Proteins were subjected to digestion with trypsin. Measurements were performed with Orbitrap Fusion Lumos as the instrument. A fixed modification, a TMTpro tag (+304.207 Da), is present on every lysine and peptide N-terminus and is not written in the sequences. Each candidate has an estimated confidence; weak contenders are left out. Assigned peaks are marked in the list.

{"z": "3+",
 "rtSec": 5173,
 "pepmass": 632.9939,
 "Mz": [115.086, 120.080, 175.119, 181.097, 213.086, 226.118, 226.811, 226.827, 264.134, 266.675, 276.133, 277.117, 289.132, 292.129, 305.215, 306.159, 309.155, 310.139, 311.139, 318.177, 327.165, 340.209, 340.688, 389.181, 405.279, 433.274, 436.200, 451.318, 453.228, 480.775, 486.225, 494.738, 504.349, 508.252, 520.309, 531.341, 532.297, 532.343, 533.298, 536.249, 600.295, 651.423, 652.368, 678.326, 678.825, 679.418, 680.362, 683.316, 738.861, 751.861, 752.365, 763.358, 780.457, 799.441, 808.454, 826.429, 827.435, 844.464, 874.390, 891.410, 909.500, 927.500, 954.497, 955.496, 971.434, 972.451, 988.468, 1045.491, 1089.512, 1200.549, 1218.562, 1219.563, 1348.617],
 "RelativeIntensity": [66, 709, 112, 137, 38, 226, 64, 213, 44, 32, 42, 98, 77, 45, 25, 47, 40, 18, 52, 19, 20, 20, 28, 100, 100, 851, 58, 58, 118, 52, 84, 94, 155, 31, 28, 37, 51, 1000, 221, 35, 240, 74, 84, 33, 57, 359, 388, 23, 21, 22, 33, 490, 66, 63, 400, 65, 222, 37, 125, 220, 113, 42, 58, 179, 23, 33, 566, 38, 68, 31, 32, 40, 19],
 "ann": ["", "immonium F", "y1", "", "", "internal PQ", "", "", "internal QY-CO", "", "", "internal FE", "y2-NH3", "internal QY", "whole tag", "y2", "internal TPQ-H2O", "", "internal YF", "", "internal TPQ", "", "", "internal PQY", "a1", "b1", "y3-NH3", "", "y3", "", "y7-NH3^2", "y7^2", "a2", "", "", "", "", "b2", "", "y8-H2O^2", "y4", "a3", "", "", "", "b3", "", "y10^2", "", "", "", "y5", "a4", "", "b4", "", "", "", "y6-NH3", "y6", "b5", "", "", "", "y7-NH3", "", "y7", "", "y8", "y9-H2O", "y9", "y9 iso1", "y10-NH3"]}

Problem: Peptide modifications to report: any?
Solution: None to report.

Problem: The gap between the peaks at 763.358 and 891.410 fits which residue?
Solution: They sit 128.052 apart, and that matches glutamine (Q) (residue mass 128.059).

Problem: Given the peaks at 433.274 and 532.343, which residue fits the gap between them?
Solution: The observed gap, 99.069, agrees with the residue mass of valine (V), 99.068.

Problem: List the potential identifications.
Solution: QVFETPQYFFMR, high